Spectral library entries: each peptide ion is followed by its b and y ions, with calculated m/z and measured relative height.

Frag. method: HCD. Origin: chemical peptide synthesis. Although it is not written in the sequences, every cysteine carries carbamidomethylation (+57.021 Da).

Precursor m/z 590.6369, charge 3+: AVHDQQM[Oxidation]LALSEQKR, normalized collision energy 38
(171.113,4) b2
(175.119,28) y1
(276.132,4) b5^2+
(303.214,5) y2
(308.172,12) b3
(324.177,10) y5^2+
(340.162,16) b6^2+
(380.719,8) y6^2+
(413.679,32) b7^2+
(416.238,4) y7^2+
(423.199,8) b4
(431.272,20) y3
(470.221,4) b8^2+
(472.780,1) y8^2+
(551.257,15) b5
(560.315,18) y4
(647.347,95) y5
(679.316,41) b6
(731.870,1) y12^2+
(734.348,2) b13^2+
(760.431,100) y6
(800.399,2) y13^2+
(826.351,34) b7
(831.468,67) y7
(939.435,8) b8
(944.552,18) y8
(1010.472,7) b9

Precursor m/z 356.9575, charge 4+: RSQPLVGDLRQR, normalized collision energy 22
(175.119,1) y1
(186.603,3) b3^2+
(235.130,4) b4^2+
(244.140,4) b2
(286.685,25) y4^2+
(291.672,1) b5^2+
(344.198,4) y5^2+
(351.877,9) y9^3+
(372.199,56) b3
(372.709,25) y6^2+
(422.243,100) y7^2+
(478.785,14) y8^2+
(527.312,17) y9^2+
(582.336,5) b5

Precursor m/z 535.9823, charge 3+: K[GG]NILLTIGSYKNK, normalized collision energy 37
(147.113,5) y1
(261.156,25) y2
(276.661,1) y4^2+
(320.177,5) y5^2+
(348.687,12) y6^2+
(357.188,12) b2
(389.251,19) y3
(399.248,2) b6^2+
(405.229,6) y7^2+
(455.753,2) y8^2+
(470.272,43) b3
(512.295,3) y9^2+
(552.314,13) y4
(568.837,2) y10^2+
(583.356,38) b4
(696.367,100) y6
(797.488,17) b6
(809.452,30) y7
(910.499,26) y8
(1023.583,10) y9
(1136.667,3) y10

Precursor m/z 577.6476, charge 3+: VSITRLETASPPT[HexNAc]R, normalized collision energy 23
(187.108,24) b2
(279.174,1) b5^2+
(337.179,59) y4^2+
(380.695,13) y5^2+
(400.237,5) b7^2+
(450.761,8) b8^2+
(486.280,14) b9^2+
(529.796,20) b10^2+
(576.299,18) y3
(665.852,6) y10^2+
(670.425,4) b6
(673.352,100) y4
(716.376,45) y11^2+
(760.384,44) y5
(772.918,93) y12^2+
(799.467,12) b7
(816.434,83) y13^2+
(831.421,9) y6
(900.515,9) b8
(932.468,10) y7
(971.552,19) b9
(1058.584,24) b10

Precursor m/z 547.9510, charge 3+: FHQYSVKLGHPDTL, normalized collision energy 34
(132.102,14) y1
(233.150,21) y2
(285.135,100) b2
(332.148,7) b5^2+
(348.177,2) y3
(413.193,32) b3
(440.748,3) y8^2+
(445.229,35) y4
(502.272,2) b8^2+
(533.798,1) y10^2+
(576.257,9) b4
(582.288,7) y5
(599.312,16) b10^2+
(639.310,10) y6
(663.289,9) b5
(679.359,4) y12^2+
(705.352,4) b12^2+
(747.889,4) y13^2+
(752.394,14) y7
(755.875,2) b13^2+
(762.357,5) b6
(880.489,11) y8
(979.557,2) y9
(1066.589,3) y10
(1229.652,3) y11

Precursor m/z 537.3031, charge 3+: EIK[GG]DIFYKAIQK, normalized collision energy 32
(147.113,61) y1
(243.134,7) b2
(275.171,33) y2
(294.197,20) y5^2+
(375.729,31) y6^2+
(388.255,24) y3
(449.263,44) y7^2+
(459.293,100) y4
(485.272,9) b3
(505.805,66) y8^2+
(563.319,58) y9^2+
(587.388,85) y5
(600.299,6) b4
(611.827,3) b9^2+
(668.369,4) b10^2+
(684.388,80) y10^2+
(713.383,5) b5
(740.930,8) y11^2+
(750.451,97) y6
(897.519,52) y7
(1010.603,12) y8
(1023.515,2) b7
(1125.630,15) y9
(1222.647,4) b9

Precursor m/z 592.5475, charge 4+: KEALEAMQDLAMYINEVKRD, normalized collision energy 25
(134.045,4) y1
(258.145,2) b2
(286.158,1) b5^2+
(290.146,2) y2
(321.676,5) b6^2+
(329.182,3) b3
(380.701,2) y6^2+
(387.197,6) b7^2+
(389.866,1) y9^3+
(413.545,1) y10^3+
(437.243,4) y7^2+
(442.266,7) b4
(451.226,9) b8^2+
(508.740,17) b9^2+
(518.775,22) y8^2+
(532.268,13) y13^3+
(565.282,7) b10^2+
(571.309,17) b5
(575.948,9) y14^3+
(584.295,54) y9^2+
(599.627,2) y15^3+
(600.800,4) b11^2+
(619.814,100) y10^2+
(642.346,60) b6
(676.356,31) y11^2+
(733.869,78) y12^2+
(760.395,3) y6
(773.386,25) b7
(797.898,47) y13^2+
(863.419,4) y14^2+
(873.479,2) y7
(898.937,2) y15^2+
(901.445,3) b8
(1016.472,14) b9
(1036.542,2) y8
(1167.583,1) y9
(1200.593,1) b11

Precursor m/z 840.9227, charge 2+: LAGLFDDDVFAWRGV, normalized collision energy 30
(185.128,29) b2
(242.150,100) b3
(331.209,25) y3
(355.234,16) b4
(502.302,5) b5
(517.288,35) y4
(588.325,41) y5
(663.809,3) y11^2+
(732.356,2) b7
(735.394,64) y6
(834.462,30) y7
(847.383,3) b8
(949.489,24) y8
(1064.516,33) y9
(1179.543,72) y10
(1326.611,96) y11
(1439.695,6) y12
(1496.717,15) y13
(1567.754,3) y14